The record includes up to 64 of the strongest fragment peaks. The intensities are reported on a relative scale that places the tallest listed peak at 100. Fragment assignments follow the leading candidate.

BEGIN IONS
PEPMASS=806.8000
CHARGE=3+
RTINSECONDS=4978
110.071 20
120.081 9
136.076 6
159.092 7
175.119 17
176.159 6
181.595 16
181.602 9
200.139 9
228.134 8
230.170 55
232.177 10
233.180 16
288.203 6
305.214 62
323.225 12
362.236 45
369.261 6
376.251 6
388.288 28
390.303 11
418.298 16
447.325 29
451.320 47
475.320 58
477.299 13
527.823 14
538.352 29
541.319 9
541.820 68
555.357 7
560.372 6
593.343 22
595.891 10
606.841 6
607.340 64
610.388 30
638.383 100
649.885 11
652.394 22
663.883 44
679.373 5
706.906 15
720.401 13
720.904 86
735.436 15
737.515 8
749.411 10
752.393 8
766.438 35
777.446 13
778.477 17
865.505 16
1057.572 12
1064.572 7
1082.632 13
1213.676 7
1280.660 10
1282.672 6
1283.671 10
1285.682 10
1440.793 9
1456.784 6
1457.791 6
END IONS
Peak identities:
m/z 451.320: y1 +K(tmtpro)
m/z 538.352: y2 +S
m/z 652.394: y3 +N
m/z 766.438: y4 +N
m/z 865.505: y5 +V
m/z 737.515: b1 +(tmtpro)-K(tmtpro)
m/z 369.261: b1 2+
m/z 477.299: b3 2+ +SE
m/z 1082.632: b4 +E
m/z 541.820: b4 2+
m/z 1213.676: b5 +M
m/z 607.340: b5 2+
m/z 663.883: b6 2+ +L
m/z 1440.793: b7 +N
m/z 720.904: b7 2+
m/z 777.446: b8 2+ +I
m/z 749.411: y4-NH3
m/z 305.214: intact tag
Rank 1: (tmtpro)-K(tmtpro)SEEMLNIVNNSK(tmtpro)
Conf.: almost certain
PTMs: a TMTpro tag on the N-terminus, a TMTpro tag on K1 and a TMTpro tag on K13
Elemental formula: C86[13C]21H183N21[15N]6O32S
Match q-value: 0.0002
Species: Mus musculus
Observed mass: 2417.378 Da
Order taken from the database: S2-E3

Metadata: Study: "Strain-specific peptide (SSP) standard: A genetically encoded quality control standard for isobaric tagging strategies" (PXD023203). Biological source: Mus musculus. Recorded for this sample: material: liver; mixed channels: liver from 8 mouse strains (129S1/SvImJ, A/J, C57BL/6J, CAST/EiJ, NOD/ShiLtJ, NZO/HlLtJ, PWK/PhJ, WSB/EiJ). enzyme=trypsin. The measurements used Orbitrap Eclipse as the mass spectrometer and HCD for fragmentation.